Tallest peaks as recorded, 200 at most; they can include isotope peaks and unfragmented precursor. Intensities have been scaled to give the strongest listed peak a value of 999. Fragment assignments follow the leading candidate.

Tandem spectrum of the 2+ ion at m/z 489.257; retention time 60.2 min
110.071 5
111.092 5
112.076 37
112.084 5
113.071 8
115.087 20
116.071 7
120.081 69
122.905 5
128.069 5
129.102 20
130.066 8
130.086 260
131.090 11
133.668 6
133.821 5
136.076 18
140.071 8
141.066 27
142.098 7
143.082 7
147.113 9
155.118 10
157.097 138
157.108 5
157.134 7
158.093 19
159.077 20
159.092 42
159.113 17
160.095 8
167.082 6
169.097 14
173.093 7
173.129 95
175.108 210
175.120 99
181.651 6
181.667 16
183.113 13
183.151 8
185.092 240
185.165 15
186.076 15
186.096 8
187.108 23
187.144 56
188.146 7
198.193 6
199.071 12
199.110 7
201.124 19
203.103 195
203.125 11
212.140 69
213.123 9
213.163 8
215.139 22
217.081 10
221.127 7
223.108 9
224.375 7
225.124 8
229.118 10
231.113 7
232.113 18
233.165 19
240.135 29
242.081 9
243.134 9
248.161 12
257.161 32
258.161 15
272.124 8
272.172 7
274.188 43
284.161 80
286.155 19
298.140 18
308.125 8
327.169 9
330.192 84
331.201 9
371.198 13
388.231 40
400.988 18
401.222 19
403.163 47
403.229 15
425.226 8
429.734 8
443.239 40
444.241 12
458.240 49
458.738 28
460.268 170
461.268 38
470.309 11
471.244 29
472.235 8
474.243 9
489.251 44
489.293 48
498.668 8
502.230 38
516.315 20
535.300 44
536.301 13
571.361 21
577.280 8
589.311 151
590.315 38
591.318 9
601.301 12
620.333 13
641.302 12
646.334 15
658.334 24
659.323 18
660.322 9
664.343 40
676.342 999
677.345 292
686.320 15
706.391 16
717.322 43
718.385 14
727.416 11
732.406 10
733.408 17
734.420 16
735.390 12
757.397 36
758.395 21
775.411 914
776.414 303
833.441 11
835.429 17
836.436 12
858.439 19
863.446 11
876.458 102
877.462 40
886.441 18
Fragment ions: y1 = 175.120 | y2 = 274.188 | y3 = 460.268 | y4 = 589.311 | y5 = 676.342 | y6 = 775.411 | y7 = 876.458 | b2 = 203.103 | y1-H2O = 157.108 | y1-NH3 = 158.093 | y2-NH3 = 257.161 | y3-NH3 = 443.239 | y4-H2O^2+ = 286.155 | y5-H2O = 658.334 | y5-NH3 = 659.323 | y6-H2O = 757.397 | b2-H2O = 185.092 | b3-H2O = 284.161 | b6-H2O = 686.320 | a2 = 175.108 | int(VS-CO) = 159.113 | int(VS-H2O) = 169.097 | int(TV-CO) = 173.129 | int(TV-H2O) = 183.113 | int(VS) = 187.108 | int(SE-H2O) = 199.071 | int(TV) = 201.124 | int(SE) = 217.081 | int(SEW) = 403.163 | int(VSEW) = 502.230 | immonium W = 159.092 | immonium W iso1 = 160.095 | b2-H2O iso1 = 186.096 | y3-NH3 iso1 = 444.241 | y3 iso1 = 461.268 | y4 iso1 = 590.315 | y4 iso2 = 591.318 | y5-NH3 iso1 = 660.322 | y5 iso1 = 677.345 | y6-H2O iso1 = 758.395 | y6 iso1 = 776.414 | y7 iso1 = 877.462
Interpretation: TTVSEWVR, probability 0.99
Mods: none
Chemical formula: C43H68N12O14
Matched intensity: 68%
Cleavages seen: 7 of 7
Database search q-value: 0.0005
Protein's organism: Mycobacterium tuberculosis

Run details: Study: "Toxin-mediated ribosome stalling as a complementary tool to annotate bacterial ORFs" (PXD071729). Source species: Mycobacterium tuberculosis H37Rv. Peptides were produced with trypsin as the protease. Spectrometer: Orbitrap Eclipse.